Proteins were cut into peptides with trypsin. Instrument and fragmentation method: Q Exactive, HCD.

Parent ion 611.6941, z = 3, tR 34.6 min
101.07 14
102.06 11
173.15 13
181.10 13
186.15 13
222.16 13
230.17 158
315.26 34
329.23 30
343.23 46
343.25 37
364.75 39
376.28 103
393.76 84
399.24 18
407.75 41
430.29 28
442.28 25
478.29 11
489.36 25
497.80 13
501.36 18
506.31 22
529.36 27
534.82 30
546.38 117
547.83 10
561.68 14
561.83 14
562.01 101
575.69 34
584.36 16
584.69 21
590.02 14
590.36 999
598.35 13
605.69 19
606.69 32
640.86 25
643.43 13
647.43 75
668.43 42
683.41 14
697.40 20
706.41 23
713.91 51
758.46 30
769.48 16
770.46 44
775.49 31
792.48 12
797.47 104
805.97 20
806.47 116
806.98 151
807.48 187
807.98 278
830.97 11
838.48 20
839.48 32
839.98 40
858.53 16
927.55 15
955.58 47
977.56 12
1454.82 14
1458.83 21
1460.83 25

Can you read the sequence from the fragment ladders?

Precursor at m/z 611.6941 and 3+, hence neutral mass 1832.060 Da.

y ladder as read from the C-terminus, with water plus a proton (19.018) as the base:
y1 376.28: +357.26 = K(+229.16)
y2 489.36: +113.08 = L/I
y3 546.38: +57.02 = G
y4 647.43: +101.05 = T
y5 775.49: +128.06 = Q
MH+ exceeds the last y ion by 1057.58, corresponding to a gap (residues unknown)

b ladder as read from the N-terminus, with a proton (1.007) as the base:
b1 343.25: +342.24 = L/I with the terminal +229.16
b2 430.29: +87.04 = S
b3 529.36: +99.07 = V

From b 529.36, y 775.49 and the neutral mass: 529.23 = a gap (residues unknown)

Reading, N- to C-terminus: (tmt)-LSV[529.23 Da]QTGLK(tmt) (unresolved stretches are given as masses). L is written for L/I.

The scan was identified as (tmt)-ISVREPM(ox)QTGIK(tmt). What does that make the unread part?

529.23: REPM(ox), 529.232 by calculation
Calculated mass 1832.060 Da; observed 1832.060 Da.

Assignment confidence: near certain, 99%
Peak identities: 101.07 = immonium Q, 102.06 = immonium E, 230.17 = intact tag, 315.26 = a1, 343.23 = b4 2+, 343.25 = b1, 376.28 = y1, 399.24 = b5-NH3 2+, 407.75 = b5 2+, 430.29 = b2, 489.36 = y2, 501.36 = a3, 529.36 = b3, 546.38 = y3, 590.36 = precursor-CH4SO 3+, 605.69 = precursor-H2O 3+, 647.43 = y4, 668.43 = b4-NH3, 758.46 = y5-NH3, 775.49 = y5, 797.47 = b5-NH3, 858.53 = y6-CH4SO, 955.58 = y7-CH4SO